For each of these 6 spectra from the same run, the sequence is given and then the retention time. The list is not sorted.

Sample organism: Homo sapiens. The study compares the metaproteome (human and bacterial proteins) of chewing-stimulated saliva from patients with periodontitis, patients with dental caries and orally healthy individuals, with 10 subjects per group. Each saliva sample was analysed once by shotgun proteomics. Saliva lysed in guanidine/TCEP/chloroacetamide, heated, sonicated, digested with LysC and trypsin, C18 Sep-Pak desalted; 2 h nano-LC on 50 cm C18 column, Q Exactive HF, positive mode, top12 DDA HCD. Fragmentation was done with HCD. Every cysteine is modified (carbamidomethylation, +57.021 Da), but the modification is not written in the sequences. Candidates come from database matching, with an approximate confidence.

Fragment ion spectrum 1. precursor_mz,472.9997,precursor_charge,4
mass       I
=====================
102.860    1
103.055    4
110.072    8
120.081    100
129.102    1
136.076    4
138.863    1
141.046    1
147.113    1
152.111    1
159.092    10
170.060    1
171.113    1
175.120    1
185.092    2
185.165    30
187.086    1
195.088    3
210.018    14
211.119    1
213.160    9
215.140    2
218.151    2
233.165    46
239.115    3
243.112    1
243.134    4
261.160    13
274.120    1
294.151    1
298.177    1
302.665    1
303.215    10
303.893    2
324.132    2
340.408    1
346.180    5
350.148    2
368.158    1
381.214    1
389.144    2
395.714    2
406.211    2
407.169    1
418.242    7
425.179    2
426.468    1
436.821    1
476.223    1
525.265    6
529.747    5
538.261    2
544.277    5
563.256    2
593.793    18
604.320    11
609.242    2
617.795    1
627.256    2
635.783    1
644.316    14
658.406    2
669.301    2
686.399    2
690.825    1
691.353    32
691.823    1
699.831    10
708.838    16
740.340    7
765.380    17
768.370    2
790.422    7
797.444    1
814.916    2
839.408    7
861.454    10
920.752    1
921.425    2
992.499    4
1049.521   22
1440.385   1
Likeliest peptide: FLVIETHGMAVSWDRK (99%)
Peak annotations: y1 at 147.113, y2 at 303.215, y2++ at 152.111, y3 at 418.242, y4 at 604.320, y4++ at 302.665, y5 at 691.353, y5++ at 346.180, y6 at 790.422, y6++ at 395.714, y7 at 861.454, y8 at 992.499, y9 at 1049.521, y9++ at 525.265, y10++ at 593.793, y11++ at 644.316, y12++ at 708.838, y13++ at 765.380, y14++ at 814.916, b2 at 261.160, y1-H2O at 129.102, y4-NH3++ at 294.151, y12-H2O++ at 699.831, a2 at 233.165, internal-AV at 171.113, internal-LV-CO at 185.165, internal-HG at 195.088, internal-TH-CO at 211.119, internal-LV at 213.160, internal-IE-CO at 215.140, internal-TH at 239.115, internal-IE at 243.134, internal-SW at 274.120, internal-ETH-H2O at 350.148, internal-ETH at 368.158, internal-SWD at 389.144, internal-ETHG at 425.179, imm H at 110.072, imm F at 120.081, imm W at 159.092
Recorded at 116.7 min

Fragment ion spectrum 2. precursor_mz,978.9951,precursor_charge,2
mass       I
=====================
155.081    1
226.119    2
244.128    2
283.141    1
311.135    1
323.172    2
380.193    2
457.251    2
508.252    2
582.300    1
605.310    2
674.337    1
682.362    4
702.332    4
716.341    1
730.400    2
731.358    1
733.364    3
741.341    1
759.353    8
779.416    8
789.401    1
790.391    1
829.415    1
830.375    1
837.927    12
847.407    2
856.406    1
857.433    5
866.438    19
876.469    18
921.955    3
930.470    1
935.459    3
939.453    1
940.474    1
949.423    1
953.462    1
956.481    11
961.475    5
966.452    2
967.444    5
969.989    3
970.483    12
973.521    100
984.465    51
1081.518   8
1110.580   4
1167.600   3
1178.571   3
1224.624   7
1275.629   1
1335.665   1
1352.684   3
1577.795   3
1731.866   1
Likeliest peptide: PQGPPQQGGHPPPPQGRPQ (99%)
Peak annotations: y2 at 244.128, y4 at 457.251, y6 at 682.362, y7 at 779.416, y8 at 876.469, y9 at 973.521, y10 at 1110.580, y11 at 1167.600, y12 at 1224.624, y13 at 1352.684, y15 at 1577.795, y15++ at 789.401, y16++ at 837.927, y17 at 1731.866, y17++ at 866.438, y18++ at 930.470, b2 at 226.119, b3 at 283.141, b4 at 380.193, b6 at 605.310, b7 at 733.364, b8 at 790.391, b9 at 847.407, b10 at 984.465, b11 at 1081.518, b12 at 1178.571, b13 at 1275.629, b17++ at 857.433, y13-NH3 at 1335.665, y16-NH3++ at 829.415, y18-NH3++ at 921.955, b7-NH3 at 716.341, b9-NH3 at 830.375, b10-H2O at 966.452, b10-NH3 at 967.444, prec-H2O++ at 969.989, prec-NH3++ at 970.483, internal-GP at 155.081, internal-PPQ at 323.172, internal-PPQQG at 508.252
Recorded at 37.5 min

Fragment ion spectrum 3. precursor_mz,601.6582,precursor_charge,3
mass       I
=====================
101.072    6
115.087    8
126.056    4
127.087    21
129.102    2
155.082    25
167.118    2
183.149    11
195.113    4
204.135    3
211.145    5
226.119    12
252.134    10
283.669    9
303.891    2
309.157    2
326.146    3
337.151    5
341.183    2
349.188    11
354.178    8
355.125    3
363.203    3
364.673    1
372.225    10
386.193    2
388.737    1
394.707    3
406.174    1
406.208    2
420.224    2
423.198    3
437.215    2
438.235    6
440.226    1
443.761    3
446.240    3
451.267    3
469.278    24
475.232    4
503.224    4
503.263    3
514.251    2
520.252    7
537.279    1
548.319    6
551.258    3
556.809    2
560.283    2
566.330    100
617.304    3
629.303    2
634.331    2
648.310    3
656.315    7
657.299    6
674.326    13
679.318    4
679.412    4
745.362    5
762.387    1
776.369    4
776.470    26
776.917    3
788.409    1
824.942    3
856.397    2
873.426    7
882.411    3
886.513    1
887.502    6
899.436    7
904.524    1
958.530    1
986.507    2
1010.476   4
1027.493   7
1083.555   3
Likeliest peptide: GPPPPGGNPQQPLPPPAGK (99%)
Peak annotations: y2 at 204.135, y4 at 372.225, y5 at 469.278, y6 at 566.330, y6++ at 283.669, y7 at 679.412, y8 at 776.470, y8++ at 388.737, y9 at 904.524, y17++ at 824.942, b2 at 155.082, b3 at 252.134, b4 at 349.188, b5 at 446.240, b6 at 503.263, b7 at 560.283, b8 at 674.326, b10 at 899.436, b11 at 1027.493, y1-H2O at 129.102, y9-NH3 at 887.502, y11-NH3++ at 556.809, b8-H2O at 656.315, b8-NH3 at 657.299, b10-NH3 at 882.411, b11-NH3 at 1010.476, a2 at 127.087, internal-PP-CO at 167.118, internal-PL-CO at 183.149, internal-PP at 195.113, internal-PL at 211.145, internal-PQ at 226.119, internal-PPGG at 309.157, internal-PGGN at 326.146, internal-PQQ at 354.178, internal-PPPA at 363.203, internal-PPPGG at 406.208, internal-PPPAG at 420.224, internal-PPGGN at 423.198, internal-PPPGGN at 520.252, internal-PGGNPQ at 551.258, imm Q at 101.072
Recorded at 69.9 min

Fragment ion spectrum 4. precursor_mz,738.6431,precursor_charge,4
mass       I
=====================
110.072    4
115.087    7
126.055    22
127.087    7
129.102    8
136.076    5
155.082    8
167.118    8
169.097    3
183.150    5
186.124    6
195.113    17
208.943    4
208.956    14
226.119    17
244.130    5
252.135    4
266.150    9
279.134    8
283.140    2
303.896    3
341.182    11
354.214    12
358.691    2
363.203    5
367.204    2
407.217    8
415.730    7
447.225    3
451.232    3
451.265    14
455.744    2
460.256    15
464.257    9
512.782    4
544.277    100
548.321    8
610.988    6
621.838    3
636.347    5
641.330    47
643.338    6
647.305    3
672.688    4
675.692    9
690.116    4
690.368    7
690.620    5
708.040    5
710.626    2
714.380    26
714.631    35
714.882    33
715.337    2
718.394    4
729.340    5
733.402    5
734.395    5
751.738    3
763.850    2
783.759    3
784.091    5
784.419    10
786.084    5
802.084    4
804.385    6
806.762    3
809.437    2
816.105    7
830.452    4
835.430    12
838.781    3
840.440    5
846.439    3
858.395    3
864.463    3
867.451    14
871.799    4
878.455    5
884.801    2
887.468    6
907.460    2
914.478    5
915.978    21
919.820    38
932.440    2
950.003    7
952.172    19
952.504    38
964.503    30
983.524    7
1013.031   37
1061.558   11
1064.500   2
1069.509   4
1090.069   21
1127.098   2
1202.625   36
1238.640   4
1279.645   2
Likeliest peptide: PPPAGKPQGPPPPPQGGRPHRPPQGQPPQ (99%)
Peak annotations: y2 at 244.130, y3 at 341.182, y11 at 1238.640, y16++ at 867.451, y17++ at 915.978, y17+++ at 610.988, y18++ at 964.503, y18+++ at 643.338, y19++ at 1013.031, y19+++ at 675.692, y20++ at 1061.558, y20+++ at 708.040, y21++ at 1090.069, y23++ at 1202.625, y23+++ at 802.084, y26+++ at 887.468, y27+++ at 919.820, y27++++ at 690.116, y28+++ at 952.172, y28++++ at 714.380, b2 at 195.113, b4 at 363.203, b6 at 548.321, b9 at 830.452, b9++ at 415.730, b10++ at 464.257, b11++ at 512.782, b22+++ at 734.395, b24+++ at 809.437, y2-H2O at 226.119, y4-H2O at 451.232, y17-NH3++ at 907.460, b6-NH3++ at 266.150, b9-NH3++ at 407.217, b10-NH3++ at 455.744, a2 at 167.118, internal-GPP at 252.135, internal-PQG at 283.140, internal-KPQ at 354.214, internal-PPAGK at 451.265, imm H at 110.072, y27++++ isotope at 690.368, y27++++ 2nd isotope at 690.620, y28++++ isotope at 714.631, y28++++ 2nd isotope at 714.882, y28+++ isotope at 952.504
Recorded at 68.4 min

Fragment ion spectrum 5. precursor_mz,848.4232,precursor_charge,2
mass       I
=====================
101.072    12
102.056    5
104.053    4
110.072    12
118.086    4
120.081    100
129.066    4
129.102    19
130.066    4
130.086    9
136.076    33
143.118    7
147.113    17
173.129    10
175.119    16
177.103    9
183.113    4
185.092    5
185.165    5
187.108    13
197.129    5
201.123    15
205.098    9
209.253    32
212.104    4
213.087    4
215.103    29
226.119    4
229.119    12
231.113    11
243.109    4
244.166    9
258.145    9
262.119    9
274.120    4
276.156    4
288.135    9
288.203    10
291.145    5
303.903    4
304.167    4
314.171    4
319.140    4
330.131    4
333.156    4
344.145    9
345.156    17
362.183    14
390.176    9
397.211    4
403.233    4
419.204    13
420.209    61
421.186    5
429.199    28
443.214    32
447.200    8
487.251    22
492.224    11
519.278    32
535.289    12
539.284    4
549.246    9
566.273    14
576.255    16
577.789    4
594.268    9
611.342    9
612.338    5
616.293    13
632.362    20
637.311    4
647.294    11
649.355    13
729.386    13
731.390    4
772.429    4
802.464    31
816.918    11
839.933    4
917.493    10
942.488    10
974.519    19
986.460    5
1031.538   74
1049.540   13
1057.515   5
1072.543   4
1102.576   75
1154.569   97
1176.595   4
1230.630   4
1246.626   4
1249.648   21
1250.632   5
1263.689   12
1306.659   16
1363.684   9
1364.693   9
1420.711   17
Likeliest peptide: AGFGGGFAGGDGLLVGSEK (99%)
Peak annotations: y1 at 147.113, y2 at 276.156, y4 at 420.209, y5 at 519.278, y6 at 632.362, y8 at 802.464, y9 at 917.493, y10 at 974.519, y11 at 1031.538, y12 at 1102.576, y13 at 1249.648, y14 at 1306.659, y15 at 1363.684, b2 at 129.066, b4 at 333.156, b5 at 390.176, b6 at 447.200, b7 at 594.268, y1-H2O at 129.102, y1-NH3 at 130.086, y2-H2O at 258.145, b7-H2O at 576.255, b8-H2O at 647.294, a2 at 101.072, a5 at 362.183, a6 at 419.204, a7 at 566.273, internal-GF-CO at 177.103, internal-GF at 205.098, internal-GFG at 262.119, internal-GFGG at 319.140, imm E at 102.056, imm F at 120.081, y15 isotope at 1364.693
Recorded at 126.2 min

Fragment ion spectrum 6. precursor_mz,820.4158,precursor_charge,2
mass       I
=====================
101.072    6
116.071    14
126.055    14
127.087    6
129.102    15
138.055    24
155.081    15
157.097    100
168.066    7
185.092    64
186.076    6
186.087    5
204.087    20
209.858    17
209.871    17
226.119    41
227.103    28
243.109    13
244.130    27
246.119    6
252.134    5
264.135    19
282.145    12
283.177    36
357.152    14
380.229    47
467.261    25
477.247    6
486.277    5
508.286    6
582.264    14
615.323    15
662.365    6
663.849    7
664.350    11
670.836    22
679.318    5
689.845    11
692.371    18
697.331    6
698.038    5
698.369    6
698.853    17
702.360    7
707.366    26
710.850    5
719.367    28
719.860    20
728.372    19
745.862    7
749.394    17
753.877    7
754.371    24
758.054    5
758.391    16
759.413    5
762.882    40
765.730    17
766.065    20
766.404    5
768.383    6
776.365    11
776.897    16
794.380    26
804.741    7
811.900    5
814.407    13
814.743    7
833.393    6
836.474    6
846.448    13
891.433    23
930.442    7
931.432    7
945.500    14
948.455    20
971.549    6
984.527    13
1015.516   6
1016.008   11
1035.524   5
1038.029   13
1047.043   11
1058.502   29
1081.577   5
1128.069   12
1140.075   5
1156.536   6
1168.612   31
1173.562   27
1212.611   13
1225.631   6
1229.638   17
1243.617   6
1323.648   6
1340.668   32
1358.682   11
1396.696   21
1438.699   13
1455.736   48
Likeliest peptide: SPPGKPQGPPPQGGNQP (99%)
Peak annotations: y1 at 116.071, y2 at 244.130, y7 at 697.331, y8 at 794.380, y9 at 891.433, y10 at 948.455, y12 at 1173.562, y14 at 1358.682, y15 at 1455.736, y15++ at 728.372, y16++ at 776.897, b2 at 185.092, b3 at 282.145, b5 at 467.261, b7 at 692.371, b8 at 749.394, b9 at 846.448, b12 at 1168.612, b13 at 1225.631, b15 at 1396.696, b15++ at 698.853, b16++ at 762.882, y2-H2O at 226.119, y2-NH3 at 227.103, y10-NH3 at 931.432, y12-NH3 at 1156.536, y15-NH3 at 1438.699, y15-NH3++ at 719.860, y16-NH3++ at 768.383, b3-H2O at 264.135, b15-H2O++ at 689.845, b16-H2O++ at 753.877, b16-NH3++ at 754.371, a2 at 157.097, prec-NH3++ at 811.900, internal-PG-CO at 127.087, internal-PG at 155.081, internal-QG at 186.087, internal-NQ at 243.109, internal-PPG at 252.134, internal-PGK at 283.177, internal-QGGN at 357.152, internal-PPGK at 380.229, internal-PQGPP at 477.247, internal-PGKPQ at 508.286, internal-PQGGNQ at 582.264, imm Q at 101.072
Recorded at 40.3 min